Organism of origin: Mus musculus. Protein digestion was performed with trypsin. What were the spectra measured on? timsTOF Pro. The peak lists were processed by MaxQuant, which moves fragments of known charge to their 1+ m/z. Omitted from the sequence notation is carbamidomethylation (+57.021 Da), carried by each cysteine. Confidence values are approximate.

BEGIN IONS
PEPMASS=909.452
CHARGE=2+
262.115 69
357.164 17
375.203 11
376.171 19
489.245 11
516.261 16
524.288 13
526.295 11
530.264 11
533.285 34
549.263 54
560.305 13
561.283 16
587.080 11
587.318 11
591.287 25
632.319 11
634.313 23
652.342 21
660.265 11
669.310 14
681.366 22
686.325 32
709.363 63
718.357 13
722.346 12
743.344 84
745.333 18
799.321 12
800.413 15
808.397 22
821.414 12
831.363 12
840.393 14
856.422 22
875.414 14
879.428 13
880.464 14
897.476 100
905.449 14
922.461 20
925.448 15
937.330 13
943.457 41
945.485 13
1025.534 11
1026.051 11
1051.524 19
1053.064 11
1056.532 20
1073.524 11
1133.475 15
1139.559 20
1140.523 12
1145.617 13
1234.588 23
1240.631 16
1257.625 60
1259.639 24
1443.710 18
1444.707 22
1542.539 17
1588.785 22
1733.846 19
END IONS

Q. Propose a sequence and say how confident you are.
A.
1) FNIWGGSLSLGHPFGATG - 99%

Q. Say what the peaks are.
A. 262.115 is b2, 375.203 is b3, 533.285 is a4, 549.263 is y6, 561.283 is b4, 686.325 is y7, 722.346 is y15²⁺, 743.344 is y8, 745.333 is b7-NH3, 821.414 is b16²⁺, 856.422 is y9, 925.448 is y10-H2O, 943.457 is y10, 1056.532 is y11, 1257.625 is y14, 1443.710 is y15, 1444.707 is y15 iso1

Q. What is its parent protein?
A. Trifunctional enzyme subunit beta, mitochondrial (Hadhb, Q99JY0), residues 418 to 435.